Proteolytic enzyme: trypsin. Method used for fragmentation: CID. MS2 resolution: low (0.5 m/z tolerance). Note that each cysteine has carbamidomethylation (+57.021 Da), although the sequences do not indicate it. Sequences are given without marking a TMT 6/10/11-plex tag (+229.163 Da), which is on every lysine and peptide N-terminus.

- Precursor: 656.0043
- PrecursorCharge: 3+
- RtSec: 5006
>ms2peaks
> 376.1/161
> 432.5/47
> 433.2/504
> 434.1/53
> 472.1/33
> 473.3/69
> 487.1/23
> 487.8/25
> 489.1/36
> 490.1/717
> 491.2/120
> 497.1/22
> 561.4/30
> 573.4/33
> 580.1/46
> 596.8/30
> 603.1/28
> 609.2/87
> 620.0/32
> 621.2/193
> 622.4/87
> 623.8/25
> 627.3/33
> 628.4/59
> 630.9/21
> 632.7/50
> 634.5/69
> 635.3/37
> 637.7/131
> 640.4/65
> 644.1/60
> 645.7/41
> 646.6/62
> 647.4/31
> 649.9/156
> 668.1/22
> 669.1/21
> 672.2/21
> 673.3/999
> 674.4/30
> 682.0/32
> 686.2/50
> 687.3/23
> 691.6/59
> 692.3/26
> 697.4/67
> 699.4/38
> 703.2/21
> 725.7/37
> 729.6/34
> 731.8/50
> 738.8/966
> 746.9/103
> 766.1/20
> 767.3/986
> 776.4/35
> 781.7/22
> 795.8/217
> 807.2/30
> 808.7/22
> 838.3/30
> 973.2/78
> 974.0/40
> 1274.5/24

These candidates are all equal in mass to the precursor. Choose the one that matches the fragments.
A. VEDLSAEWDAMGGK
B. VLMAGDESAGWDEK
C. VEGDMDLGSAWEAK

A (VEDLSAEWDAMGGK). How many b and y ions does each candidate match? 15 for A, 6 for B and 4 for C.

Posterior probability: 99%
Identified fragments:
673.3: b10^2
767.3: b12^2
738.8: b11^2
490.1: y3
433.2: y2
795.8: b13^2
621.2: y4
376.1: y1
649.9: parent-18^3
637.7: b9^2
491.2: y3 iso1
697.4: y11^2
434.1: y2 iso1
686.2: b4
580.1: b8^2
472.1: y3-18
807.2: y6
1274.5: b9
687.3: b4 iso1
487.1: b7^2
497.1: y7^2